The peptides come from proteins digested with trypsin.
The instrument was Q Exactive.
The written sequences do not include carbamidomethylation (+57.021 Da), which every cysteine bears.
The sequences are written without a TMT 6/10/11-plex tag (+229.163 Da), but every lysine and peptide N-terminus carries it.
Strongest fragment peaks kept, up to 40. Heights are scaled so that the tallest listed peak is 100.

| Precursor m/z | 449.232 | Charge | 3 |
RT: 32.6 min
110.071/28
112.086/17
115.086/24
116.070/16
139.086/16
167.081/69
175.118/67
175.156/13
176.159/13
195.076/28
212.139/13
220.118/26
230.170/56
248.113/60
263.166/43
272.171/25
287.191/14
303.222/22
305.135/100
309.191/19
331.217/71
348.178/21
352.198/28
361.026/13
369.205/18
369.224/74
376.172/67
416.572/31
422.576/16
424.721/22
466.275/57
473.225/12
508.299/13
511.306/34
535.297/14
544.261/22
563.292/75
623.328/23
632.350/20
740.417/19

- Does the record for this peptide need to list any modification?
  Yes, as follows: phosphorylation on T3.

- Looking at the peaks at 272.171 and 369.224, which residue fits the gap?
  A residue mass of 97.053, that of proline (P), matches the observed gap of 97.053.

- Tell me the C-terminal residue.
  R (arginine).

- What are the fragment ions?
  m/z 175.118: y1
m/z 272.171: y2
m/z 369.224: y3
m/z 263.166: y4^2
m/z 369.205: y6^2
m/z 331.217: b1
m/z 352.198: y3-NH3
m/z 508.299: y4-NH3
m/z 623.328: y5-NH3
m/z 511.306: b3-H3PO4
m/z 303.222: a1
m/z 416.572: prec-H3PO4^3
m/z 563.292: int(PDRPP)
m/z 112.086: R-NH3 immonium
m/z 230.170: tag ion

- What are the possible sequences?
  TPT(ph)PDRPPR (probable)